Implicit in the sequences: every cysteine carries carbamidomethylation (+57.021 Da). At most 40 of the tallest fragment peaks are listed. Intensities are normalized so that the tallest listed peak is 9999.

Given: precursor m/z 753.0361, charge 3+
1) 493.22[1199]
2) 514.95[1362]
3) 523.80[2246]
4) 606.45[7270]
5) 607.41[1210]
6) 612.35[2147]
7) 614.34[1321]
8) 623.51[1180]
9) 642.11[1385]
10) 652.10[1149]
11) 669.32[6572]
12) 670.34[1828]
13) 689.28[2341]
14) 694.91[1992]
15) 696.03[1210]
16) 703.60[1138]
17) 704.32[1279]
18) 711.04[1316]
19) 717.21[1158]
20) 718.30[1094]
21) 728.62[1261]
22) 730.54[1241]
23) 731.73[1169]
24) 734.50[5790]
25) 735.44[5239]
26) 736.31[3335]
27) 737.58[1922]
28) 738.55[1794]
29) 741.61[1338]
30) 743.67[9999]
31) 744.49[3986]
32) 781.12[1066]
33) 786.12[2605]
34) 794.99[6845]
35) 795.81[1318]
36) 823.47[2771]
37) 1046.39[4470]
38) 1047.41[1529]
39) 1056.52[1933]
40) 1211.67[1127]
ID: RPSGSSSSDNAPAM[+15.9949]NIGPPTAVK, 0.90
Modified residues: oxidation on M14
Chemical formula: C92H153N29O35S
Calculated mass: 2256.0805 Da
Precursor error: +2.7 ppm
Matched intensity: 38%
Bond coverage: 3 of 22
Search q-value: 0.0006
Neutral mass: 2256.086 Da
Order not shown by the fragments: R1-A11, P12-I16, P18-K23
Ions assigned: 606.45 = y(12)^2; 794.99 = b(16)^2; 669.32 = y(7); 1046.39 = b(11); 823.47 = b(17)^2; 523.80 = b(11)^2; 612.35 = y(6); 670.34 = y(7) isotope; 1047.41 = b(11) isotope; 642.11 = y(13)^2 or b(7)-NH3; 1211.67 = y(12)

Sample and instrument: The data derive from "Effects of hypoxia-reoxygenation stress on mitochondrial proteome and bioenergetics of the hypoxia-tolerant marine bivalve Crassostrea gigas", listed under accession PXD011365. The sample material stems from Magallana gigas. Sample conditions: material: gill mitochondria; extract: phosphoprotein-enriched mitochondrial proteins. The sample was digested using trypsin. The fragment scans are low resolution (about ±0.5 m/z).